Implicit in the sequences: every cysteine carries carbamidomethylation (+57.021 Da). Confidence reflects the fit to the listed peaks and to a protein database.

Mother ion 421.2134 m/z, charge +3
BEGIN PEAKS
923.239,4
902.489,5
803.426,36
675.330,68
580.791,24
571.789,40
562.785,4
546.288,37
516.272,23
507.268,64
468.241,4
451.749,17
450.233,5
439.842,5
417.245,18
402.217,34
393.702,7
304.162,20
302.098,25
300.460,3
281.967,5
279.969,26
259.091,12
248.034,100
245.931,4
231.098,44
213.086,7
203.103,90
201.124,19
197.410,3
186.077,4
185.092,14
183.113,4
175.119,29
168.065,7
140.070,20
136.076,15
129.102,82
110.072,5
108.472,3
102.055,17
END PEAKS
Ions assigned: a2 203.10; y5 675.33; y8-H2O++ 507.27; b2 231.10; y9-H2O++ 571.79; y4 546.29; y6 803.43; y6++ 402.22; y1 175.12; y9++ 580.79; y8++ 516.27; y2 304.16; y3 417.25; y7++ 451.75; immonium E 102.06; EE internal 259.09; b2-H2O 213.09; y6-NH3++ 393.70; y7 902.49
Peptide matches:
1. TEEVKEEIER	99%
PTMs: none
Formula: C52H88N14O22
Calculated mass: 1260.6198 Da
Precursor mass error: -1.1 ppm
Intensity explained: 62%
Cleavages seen: 9 of 9
Species: Arabidopsis thaliana
Measured neutral mass: 1260.618 Da
Residues whose order the peaks leave open: none

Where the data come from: The sample was obtained from Arabidopsis thaliana. The sample: strain: Columbia-0; genotype: wild type. Enzyme: trypsin. The peptide ions were fragmented by HCD; the mass spectrometer was Q Exactive HF.